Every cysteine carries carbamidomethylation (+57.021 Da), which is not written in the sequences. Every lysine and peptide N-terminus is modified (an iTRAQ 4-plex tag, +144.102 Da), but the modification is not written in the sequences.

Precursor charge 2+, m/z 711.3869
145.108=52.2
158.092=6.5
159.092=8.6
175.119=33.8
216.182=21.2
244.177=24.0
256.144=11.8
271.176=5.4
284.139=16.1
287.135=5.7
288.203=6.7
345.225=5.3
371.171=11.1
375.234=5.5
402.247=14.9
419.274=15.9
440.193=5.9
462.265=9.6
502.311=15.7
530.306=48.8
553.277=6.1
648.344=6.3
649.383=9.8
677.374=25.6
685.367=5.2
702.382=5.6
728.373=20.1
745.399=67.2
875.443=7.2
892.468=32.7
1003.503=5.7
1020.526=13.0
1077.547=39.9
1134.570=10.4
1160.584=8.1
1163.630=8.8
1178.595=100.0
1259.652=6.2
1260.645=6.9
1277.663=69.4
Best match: VTGQFPWSSLR (0.99)
Molecular formula: C63[13C]3H100N17[15N]O17
Cleavages seen: 10 of 10
From protein: Sorting and assembly machinery component 50 homolog (Samm50, Q8BGH2)
Protein positions: 195-205
Species: Mus musculus
Residues the ladder does not order: none
What each peak is: y_1 = 175.12, y_2 = 288.20, y_3 = 375.23, y_4 = 462.27, y_5 = 648.34, y_6 = 745.40, y_7 = 892.47, y_8 = 1020.53, y_9 = 1077.55, y_10 = 1178.60, b_1 = 244.18, b_2 = 345.23, b_3 = 402.25, b_4 = 530.31, b_5 = 677.37, b_9 = 1134.57, y_1-NH3 = 158.09, y_2-NH3 = 271.18, y_6-NH3 = 728.37, y_7-NH3 = 875.44, y_8-NH3 = 1003.50, y_10-H2O = 1160.58, a_1 = 216.18, a_4 = 502.31, a_5 = 649.38, parent-H2O^2 = 702.38, int(PW-CO) = 256.14, int(PW) = 284.14, int(TGQ) = 287.14, int(PWS) = 371.17, imm(W) = 159.09, cleaved tag = 145.11

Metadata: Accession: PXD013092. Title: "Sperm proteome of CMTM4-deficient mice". Species sampled: Mus musculus. Sample details: material: sperm; itraq mix: Cmtm4 knockout and wild type. For digestion, trypsin was used. Instrument: Q Exactive.